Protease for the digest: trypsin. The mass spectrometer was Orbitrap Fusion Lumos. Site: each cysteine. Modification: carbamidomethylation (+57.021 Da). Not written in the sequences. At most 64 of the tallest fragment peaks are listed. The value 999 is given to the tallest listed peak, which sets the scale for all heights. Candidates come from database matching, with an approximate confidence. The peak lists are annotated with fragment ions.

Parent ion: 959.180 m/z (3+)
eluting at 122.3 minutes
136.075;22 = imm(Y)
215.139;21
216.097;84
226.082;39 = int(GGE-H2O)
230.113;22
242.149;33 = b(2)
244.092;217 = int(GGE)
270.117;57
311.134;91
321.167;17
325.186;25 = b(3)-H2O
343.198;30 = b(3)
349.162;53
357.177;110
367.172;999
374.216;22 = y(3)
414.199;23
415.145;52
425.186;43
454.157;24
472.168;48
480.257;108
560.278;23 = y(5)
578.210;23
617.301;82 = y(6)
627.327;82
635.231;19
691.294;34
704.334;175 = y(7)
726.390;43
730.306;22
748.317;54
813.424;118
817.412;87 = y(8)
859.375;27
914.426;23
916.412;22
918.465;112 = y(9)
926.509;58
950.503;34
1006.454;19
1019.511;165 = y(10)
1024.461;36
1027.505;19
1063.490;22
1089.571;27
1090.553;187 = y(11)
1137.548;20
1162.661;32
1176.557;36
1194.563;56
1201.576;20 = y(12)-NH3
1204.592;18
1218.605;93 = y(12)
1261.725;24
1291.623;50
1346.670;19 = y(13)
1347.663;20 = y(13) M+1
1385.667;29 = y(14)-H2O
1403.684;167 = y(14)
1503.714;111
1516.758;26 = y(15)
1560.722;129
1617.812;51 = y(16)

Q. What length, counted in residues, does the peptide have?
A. Its length is 28 residues.

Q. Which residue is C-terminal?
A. R, arginine.

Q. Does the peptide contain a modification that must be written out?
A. No modification to report.

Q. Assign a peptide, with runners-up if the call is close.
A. LQTLVDVGLGYVTLGQQATTLSGGEAQR
How sure: 0.99

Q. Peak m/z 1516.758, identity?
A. The peak at m/z 1516.758 belongs to y(15), i.e. the last 15 residues (LGQQATTLSGGEAQR), charge 1+.